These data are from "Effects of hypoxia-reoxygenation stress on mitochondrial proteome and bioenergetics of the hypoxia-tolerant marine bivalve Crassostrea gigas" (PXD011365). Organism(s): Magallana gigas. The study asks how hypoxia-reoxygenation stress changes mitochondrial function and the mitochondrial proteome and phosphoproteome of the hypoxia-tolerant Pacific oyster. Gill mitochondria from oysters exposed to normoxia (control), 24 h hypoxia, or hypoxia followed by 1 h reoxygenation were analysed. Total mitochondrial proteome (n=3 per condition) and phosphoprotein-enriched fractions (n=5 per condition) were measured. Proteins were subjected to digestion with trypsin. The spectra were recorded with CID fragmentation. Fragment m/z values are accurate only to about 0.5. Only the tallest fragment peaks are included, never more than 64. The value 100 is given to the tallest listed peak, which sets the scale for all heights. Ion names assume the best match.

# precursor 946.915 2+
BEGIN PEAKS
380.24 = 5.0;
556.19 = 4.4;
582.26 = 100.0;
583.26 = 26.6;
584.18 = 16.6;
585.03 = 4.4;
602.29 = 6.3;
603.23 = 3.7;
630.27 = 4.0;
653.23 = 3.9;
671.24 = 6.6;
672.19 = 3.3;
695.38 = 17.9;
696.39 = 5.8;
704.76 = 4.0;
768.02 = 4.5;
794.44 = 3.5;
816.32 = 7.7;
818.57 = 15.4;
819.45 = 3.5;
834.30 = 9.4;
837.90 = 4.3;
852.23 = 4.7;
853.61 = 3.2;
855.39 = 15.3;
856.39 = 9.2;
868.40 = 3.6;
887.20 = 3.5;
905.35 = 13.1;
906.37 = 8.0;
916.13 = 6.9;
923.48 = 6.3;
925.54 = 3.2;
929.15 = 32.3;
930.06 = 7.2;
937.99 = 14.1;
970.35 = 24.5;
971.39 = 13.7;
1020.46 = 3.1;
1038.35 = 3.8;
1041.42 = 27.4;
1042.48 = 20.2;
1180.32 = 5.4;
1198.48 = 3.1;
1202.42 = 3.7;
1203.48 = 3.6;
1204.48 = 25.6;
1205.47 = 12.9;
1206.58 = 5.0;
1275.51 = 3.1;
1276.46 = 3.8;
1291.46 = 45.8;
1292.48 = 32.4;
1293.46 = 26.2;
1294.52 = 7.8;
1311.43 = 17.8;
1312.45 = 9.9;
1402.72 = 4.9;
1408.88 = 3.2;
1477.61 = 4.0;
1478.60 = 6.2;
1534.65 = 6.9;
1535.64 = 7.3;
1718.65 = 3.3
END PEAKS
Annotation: 582.26 y4, 1291.46 y10, 1292.48 y10 M+1, 1041.42 y8, 583.26 y4 M+1, 1204.48 y9, 970.35 y7, 1042.48 y8 M+1, 695.38 y5, 1311.43 b12, 818.57 y13²⁺, 855.39 y6, 937.99 precursor-H2O²⁺, 971.39 y7 M+1, 905.35 b9-H2O, 1205.47 y9 M+1, 1312.45 b12 M+1, 834.30 b8-H2O, 856.39 y6 M+1, 906.37 b9-H2O M+1, 1535.64 y12 M+1, 1534.65 y12, 671.24 b7-H2O, 923.48 b9, 602.29 b6, 696.39 y5 M+1, 1180.32 b11-H2O, 852.23 b8, 768.02 y12²⁺, 1477.61 y11, 1038.35 b10, 1718.65 b15, 1020.46 b10-H2O, 1198.48 b11
Possible identities:
1. EGATGWSYADC[Carbamidomethyl]LPYFR (very high)
Modifications: carbamidomethylation on C11 | Chemical formula: C86H117N21O26S | Calculated mass: 1891.8199 Da | Intensity explained: 73% | Bond coverage: 11 of 15 | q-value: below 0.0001 | Neutral mass: 1891.815 Da | Order taken from the database: E1-A3, P13-F15